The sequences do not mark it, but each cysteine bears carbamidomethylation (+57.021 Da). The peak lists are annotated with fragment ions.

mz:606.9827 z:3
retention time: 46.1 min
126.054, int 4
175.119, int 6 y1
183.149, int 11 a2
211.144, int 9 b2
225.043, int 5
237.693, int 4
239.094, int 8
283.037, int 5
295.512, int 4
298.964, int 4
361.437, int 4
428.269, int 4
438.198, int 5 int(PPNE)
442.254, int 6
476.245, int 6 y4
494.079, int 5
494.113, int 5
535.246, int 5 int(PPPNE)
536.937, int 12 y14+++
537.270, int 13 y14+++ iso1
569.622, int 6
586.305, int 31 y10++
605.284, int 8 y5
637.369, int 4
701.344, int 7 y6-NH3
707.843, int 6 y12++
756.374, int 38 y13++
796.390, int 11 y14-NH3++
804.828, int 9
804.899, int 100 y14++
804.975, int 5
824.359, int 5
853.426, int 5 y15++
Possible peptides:
1. IPPPNEPREAIEETAR 99%
Theoretical neutral mass: 1817.9272 Da; Protein match: Alpha-1,4 glucan phosphorylase (PYGL, A0A671WEA0)

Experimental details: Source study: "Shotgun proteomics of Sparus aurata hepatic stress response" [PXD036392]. The sample analysed here came from Sparus aurata. The sample: material: liver; trial: net handling; time: 45 days. The digestion used trypsin. Acquired on Q Exactive.